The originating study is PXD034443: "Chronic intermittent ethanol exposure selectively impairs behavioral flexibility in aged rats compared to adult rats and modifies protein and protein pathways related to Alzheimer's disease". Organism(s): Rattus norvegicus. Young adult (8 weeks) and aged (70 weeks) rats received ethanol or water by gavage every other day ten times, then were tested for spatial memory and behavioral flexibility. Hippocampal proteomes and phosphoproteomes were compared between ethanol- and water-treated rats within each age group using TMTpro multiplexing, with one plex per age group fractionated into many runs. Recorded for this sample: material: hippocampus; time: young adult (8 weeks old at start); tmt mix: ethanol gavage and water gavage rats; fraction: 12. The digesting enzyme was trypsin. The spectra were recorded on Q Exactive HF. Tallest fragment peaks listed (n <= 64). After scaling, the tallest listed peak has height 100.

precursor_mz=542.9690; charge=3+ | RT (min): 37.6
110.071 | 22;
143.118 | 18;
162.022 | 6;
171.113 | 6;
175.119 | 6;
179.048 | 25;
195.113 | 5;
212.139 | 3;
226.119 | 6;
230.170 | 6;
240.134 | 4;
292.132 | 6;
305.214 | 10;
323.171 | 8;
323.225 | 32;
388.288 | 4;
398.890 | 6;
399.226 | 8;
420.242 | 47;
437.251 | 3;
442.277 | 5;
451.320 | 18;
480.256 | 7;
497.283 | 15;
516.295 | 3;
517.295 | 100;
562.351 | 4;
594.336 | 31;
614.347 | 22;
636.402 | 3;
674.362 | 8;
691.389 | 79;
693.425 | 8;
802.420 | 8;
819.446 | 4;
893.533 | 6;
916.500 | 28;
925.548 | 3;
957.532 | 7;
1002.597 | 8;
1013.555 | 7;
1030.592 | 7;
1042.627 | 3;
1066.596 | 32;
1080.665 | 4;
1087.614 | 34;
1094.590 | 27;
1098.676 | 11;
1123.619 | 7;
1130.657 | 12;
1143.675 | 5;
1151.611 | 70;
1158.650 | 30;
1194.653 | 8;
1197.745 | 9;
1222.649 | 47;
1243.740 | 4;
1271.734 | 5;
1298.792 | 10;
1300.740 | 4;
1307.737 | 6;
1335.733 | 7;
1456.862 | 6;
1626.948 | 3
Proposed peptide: (tmtpro)-DPPPPQPPPPQR, 99%
Mods: a TMTpro tag on the N-terminus
Chemical formula: C68[13C]7H116N18[15N]2O20
Precursor mass error: +0.1 ppm
Intensity explained: 40%
Backbone bonds with an ion: 9 of 11
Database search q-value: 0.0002
Protein's organism: Rattus norvegicus
Observed mass: 1625.885 Da
Order not fixed by the main ion series: P9-Q11
Labelled peaks: 175.119 -> y_1, 497.283 -> y_4, 594.336 -> y_5, 691.389 -> y_6, 819.446 -> y_7, 916.500 -> y_8, 1013.555 -> y_9, 420.242 -> b_1, 517.295 -> b_2, 614.347 -> b_3, 480.256 -> y_4-NH3, 674.362 -> y_6-NH3, 802.420 -> y_7-NH3, 323.171 -> int(PPQ), 305.214 -> tag ion